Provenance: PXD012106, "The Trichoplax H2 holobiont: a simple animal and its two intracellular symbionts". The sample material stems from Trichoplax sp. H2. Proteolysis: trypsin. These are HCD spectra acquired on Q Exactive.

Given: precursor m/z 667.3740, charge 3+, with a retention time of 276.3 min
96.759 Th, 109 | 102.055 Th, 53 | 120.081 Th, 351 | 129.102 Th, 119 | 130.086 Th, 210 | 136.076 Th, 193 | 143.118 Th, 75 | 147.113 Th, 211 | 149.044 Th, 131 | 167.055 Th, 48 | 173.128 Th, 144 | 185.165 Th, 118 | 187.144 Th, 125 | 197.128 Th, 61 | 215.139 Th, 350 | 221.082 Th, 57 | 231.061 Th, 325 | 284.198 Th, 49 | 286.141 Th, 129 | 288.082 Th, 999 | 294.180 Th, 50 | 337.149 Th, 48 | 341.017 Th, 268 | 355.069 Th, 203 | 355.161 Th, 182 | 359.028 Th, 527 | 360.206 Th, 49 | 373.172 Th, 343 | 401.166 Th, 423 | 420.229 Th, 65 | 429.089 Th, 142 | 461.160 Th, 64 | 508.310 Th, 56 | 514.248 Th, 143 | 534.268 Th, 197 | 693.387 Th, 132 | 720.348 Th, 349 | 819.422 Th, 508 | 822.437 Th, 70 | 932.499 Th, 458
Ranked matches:
  LTPPTLVQTQVEGGATLFK, 0.90
Chemical formula: C91H150N22O28; Error: +0.6 ppm; Matched intensity: 24%; Bonds covered: 6 of 18; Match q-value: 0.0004; Observed mass: 1999.100 Da
Annotation:
Imm-F 120.081
b2 215.139
y1 147.113
y1-NH3 130.086
y7 693.387
internal VEG 286.141
a2 187.144
y1-H2O 129.102
y8 822.437
b2-H2O 197.128
y4 508.310
Imm-E 102.055
y2 294.180
a3 284.198
Probably mixed in: DDGLLVWNC[Carbamidomethyl]IK (2+), giving b2 231.061, b3 288.082, b4 401.166, y3 420.229, b5 514.248, y4 534.268, y5 720.348, y6 819.422, y7 932.499